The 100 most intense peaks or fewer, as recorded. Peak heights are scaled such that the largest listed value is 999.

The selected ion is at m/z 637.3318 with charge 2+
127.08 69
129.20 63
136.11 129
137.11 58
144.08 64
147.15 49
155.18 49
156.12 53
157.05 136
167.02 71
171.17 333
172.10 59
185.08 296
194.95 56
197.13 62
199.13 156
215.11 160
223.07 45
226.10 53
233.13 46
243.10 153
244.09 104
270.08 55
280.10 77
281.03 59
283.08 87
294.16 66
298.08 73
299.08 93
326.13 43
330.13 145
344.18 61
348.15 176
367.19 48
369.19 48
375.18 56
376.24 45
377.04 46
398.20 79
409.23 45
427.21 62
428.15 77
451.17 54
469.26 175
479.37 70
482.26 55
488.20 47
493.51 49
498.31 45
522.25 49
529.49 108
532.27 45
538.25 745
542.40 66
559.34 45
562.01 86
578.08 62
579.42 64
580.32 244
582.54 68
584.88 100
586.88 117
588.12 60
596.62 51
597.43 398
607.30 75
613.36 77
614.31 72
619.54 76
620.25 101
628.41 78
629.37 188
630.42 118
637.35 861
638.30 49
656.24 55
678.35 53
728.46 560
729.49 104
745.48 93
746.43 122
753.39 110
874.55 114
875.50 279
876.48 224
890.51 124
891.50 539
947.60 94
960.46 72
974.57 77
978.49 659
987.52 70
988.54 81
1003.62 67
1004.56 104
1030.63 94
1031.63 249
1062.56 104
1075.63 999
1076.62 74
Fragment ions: 185.08 y1 +R[Label:13C(6)15N(4)], 299.08 y2 +N, 398.20 y3 +V, 469.26 y4 +A, 597.43 y5 +Q, 728.46 y6 +M, 891.50 y7 +Y, 978.49 y8 +S, 1075.63 y9 +P, 538.25 y9^2+, 199.13 b2 +VV, 580.32 y5-NH3, 874.55 y7-NH3, 960.46 y8-H2O, 171.17 a2, 136.11 Y immonium, 729.49 y6 13C, 1076.62 y9 13C
Proposed sequence: VVPSYMQAVNR[Label:13C(6)15N(4)]
ID confidence: almost certain
Alternatives: nothing close
Chemical formula: C49[13C]6H90N12[15N]4O16S
Calculated mass: 1272.6524 Da
Error: -2.6 ppm
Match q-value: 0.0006
Stretches of unproven order: none

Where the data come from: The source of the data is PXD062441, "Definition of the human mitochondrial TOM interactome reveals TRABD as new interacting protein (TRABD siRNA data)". Organism of origin: Homo sapiens. The sample: strain: HEK293 Flp-In T-REx; material: whole cell lysate; medium: SILAC DMEM high glucose with 10% dialyzed FBS; time: 72 h after siRNA transfection; silac mix: TRABD siRNA versus non-targeting siRNA. The peptides result from digestion with trypsin. Data were collected with HCD fragmentation on Orbitrap Ascend. Fragment masses are of low resolution, good to about 0.5 m/z.